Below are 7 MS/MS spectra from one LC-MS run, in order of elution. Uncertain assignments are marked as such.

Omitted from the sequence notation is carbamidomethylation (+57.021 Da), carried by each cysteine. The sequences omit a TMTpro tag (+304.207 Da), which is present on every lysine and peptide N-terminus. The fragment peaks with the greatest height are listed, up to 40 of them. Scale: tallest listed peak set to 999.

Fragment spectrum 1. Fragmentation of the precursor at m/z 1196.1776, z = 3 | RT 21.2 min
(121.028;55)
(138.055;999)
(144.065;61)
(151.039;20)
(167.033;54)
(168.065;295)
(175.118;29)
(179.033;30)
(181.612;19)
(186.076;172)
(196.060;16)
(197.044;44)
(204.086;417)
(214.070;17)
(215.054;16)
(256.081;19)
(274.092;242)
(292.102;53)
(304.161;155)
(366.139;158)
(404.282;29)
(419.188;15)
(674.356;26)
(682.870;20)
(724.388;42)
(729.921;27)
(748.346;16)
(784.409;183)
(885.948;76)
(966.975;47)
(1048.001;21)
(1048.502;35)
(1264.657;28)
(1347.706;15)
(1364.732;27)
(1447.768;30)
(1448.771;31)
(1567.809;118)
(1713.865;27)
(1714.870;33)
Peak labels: HexNAc fragment oxonium at 138.055, HexNAc oxonium at 204.086, HexNAc-2H2O oxonium at 168.065, NeuAc-H2O oxonium at 274.092, Y1++ at 784.409, HexNAc-H2O oxonium at 186.076, HexHexNAc oxonium at 366.139, y_2 at 304.161, Y1 at 1567.809, Y2++ at 885.948, HexNAc fragment oxonium at 144.065, NeuAc oxonium at 292.102, Y3++ at 966.975, Y4++ isotope at 1048.502, Y1+Fuc isotope at 1714.870, y_1 at 175.118, b_1 at 404.282, Y1+Fuc at 1713.865, Y0 at 1364.732, Y4++ at 1048.001, Y0++ at 682.870, y_6 at 748.346, y_3 at 419.188
Likeliest peptide: VN(+2221.79)VTVEDER (probable, 90%)
Bonds covered: 5 of 8
Order not shown by the fragments: N2-V3, T4-E6

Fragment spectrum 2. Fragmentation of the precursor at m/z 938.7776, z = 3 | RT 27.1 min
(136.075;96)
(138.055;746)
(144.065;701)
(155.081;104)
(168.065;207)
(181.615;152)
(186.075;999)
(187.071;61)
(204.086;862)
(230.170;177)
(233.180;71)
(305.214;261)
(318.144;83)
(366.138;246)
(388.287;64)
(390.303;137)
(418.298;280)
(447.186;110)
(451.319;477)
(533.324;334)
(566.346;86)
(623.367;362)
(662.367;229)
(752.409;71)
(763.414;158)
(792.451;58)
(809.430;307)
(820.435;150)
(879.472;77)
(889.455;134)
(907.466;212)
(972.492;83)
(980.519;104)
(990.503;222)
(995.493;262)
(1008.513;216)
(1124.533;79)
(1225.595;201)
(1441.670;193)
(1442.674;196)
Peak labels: -
Likeliest peptide: not identified

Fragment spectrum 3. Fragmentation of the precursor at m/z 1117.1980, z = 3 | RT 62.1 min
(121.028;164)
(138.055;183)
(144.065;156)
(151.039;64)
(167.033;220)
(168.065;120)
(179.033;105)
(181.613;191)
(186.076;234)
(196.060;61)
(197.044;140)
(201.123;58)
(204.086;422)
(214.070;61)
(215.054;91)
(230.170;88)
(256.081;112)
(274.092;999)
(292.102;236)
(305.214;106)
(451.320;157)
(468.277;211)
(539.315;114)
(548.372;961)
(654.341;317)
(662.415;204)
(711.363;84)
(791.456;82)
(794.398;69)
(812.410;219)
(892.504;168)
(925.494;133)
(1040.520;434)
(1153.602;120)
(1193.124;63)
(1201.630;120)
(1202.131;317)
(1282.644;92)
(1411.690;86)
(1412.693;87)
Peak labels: NeuAc-H2O oxonium at 274.092, y_2 at 548.372, b_7 at 1040.520, HexNAc oxonium at 204.086, b_3 at 654.341, Y0++ isotope at 1202.131, NeuAc oxonium at 292.102, HexNAc-H2O oxonium at 186.076, b_5 at 812.410, b_1 at 468.277, y_3 at 662.415, HexNAc fragment oxonium at 138.055, y_5 at 892.504, y_1 at 451.320, HexNAc fragment oxonium at 144.065, b_6 at 925.494, HexNAc-2H2O oxonium at 168.065, b_8 at 1153.602, Y0++ at 1201.630, b_2 at 539.315, tag ion at 305.214, b_9 at 1282.644, b_10 isotope at 1412.693, b_10 at 1411.690, b_4 at 711.363, y_4 at 791.456, b_5-H2O at 794.398, int. VT at 201.123
Likeliest peptide: YADGTIDIEEVTENPK with O-linked sugar of composition HexNAc1Hex1NeuAc2 (+947.323 Da) (unlocalised) (probable, 90%)

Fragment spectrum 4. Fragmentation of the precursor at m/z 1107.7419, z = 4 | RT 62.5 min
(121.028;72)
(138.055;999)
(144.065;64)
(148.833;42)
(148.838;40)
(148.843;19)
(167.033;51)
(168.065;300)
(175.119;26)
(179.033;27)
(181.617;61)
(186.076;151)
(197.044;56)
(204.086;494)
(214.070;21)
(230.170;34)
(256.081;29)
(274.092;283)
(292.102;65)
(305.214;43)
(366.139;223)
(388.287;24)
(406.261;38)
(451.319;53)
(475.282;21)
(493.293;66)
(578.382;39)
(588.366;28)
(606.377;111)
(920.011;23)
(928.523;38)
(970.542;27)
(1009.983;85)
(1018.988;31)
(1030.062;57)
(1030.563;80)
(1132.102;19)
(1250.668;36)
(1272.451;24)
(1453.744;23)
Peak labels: HexNAc fragment oxonium at 138.055, HexNAc oxonium at 204.086, HexNAc-2H2O oxonium at 168.065, NeuAc-H2O oxonium at 274.092, HexHexNAc oxonium at 366.139, HexNAc-H2O oxonium at 186.076, b_3 at 606.377, Y1++ isotope at 1030.563, b_2 at 493.293, NeuAc oxonium at 292.102, HexNAc fragment oxonium at 144.065, Y1++ at 1030.062, y_1 at 451.319, tag ion at 305.214, a_3 at 578.382, Y0++ at 928.523, b_1 at 406.261, y_8 at 1250.668, b_3-H2O at 588.366, b_2-H2O at 475.282
Likeliest peptide: TSIPTINMEN(+2569.90)K isolated at M+2 (probable, 90%)
Bonds covered: 4 of 10
Order not shown by the fragments: P4-N10

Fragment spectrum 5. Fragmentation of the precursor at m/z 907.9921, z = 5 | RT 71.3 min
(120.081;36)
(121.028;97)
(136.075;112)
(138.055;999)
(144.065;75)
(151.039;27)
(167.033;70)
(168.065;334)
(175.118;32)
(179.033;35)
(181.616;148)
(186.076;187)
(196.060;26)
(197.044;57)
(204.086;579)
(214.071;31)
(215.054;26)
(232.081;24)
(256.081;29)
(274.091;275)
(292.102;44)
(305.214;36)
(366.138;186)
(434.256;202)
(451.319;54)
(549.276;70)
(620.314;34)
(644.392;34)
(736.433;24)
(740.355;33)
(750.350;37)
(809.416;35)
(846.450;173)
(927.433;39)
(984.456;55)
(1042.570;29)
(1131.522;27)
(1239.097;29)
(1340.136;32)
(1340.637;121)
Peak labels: -
Likeliest peptide: no peptide assigned

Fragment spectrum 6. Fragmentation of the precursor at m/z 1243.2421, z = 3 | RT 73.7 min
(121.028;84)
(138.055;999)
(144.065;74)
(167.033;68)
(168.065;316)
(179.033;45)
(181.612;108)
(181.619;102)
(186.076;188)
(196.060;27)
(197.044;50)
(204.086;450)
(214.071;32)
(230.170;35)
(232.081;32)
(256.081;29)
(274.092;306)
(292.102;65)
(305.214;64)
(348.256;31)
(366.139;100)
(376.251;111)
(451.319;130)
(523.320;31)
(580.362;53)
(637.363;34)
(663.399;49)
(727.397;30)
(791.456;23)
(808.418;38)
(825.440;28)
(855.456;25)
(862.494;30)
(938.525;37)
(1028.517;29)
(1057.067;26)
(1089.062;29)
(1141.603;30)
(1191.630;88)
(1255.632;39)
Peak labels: -
Likeliest peptide: unidentified

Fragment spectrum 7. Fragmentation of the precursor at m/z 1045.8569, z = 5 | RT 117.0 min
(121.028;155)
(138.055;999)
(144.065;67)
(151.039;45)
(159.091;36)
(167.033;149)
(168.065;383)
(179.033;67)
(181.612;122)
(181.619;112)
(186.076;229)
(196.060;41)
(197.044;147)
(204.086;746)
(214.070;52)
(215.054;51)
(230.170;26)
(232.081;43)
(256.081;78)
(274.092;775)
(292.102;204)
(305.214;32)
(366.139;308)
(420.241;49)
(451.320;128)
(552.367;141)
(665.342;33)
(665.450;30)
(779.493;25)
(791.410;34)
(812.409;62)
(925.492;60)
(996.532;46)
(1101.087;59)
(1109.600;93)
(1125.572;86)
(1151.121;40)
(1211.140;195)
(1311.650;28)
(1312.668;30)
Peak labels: HexNAc fragment oxonium at 138.055, NeuAc-H2O oxonium at 274.092, HexNAc oxonium at 204.086, HexNAc-2H2O oxonium at 168.065, HexHexNAc oxonium at 366.139, HexNAc-H2O oxonium at 186.076, NeuAc oxonium at 292.102, Y1++ at 1211.140, y_2 at 552.367, y_1 at 451.320, Y0++ at 1109.600, b_8 at 1125.572, HexNAc fragment oxonium at 144.065, b_5 at 812.409, b_6 at 925.492, b_1 at 420.241, b_7 at 996.532, W immonium at 159.091, b_4 at 665.342, tag ion at 305.214, y_3 at 665.450, b_9 at 1311.650, y_4 at 779.493
Likeliest peptide: DASSFLAEWQNITK plus an N-glycan near 3007 Da; its composition is open (probable, 90%)

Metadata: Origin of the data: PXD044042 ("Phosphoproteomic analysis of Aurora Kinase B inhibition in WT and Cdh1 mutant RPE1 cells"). Sampled organism(s): Homo sapiens. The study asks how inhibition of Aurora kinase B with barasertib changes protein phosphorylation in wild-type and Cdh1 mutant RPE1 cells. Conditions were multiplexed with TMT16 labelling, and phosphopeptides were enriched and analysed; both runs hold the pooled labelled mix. Sample conditions: strain: RPE1; material: cells; tmt mix: wild type and Cdh1 mutant, barasertib and untreated. Proteins were cut into peptides with trypsin. Run on Orbitrap Eclipse, fragmented with HCD.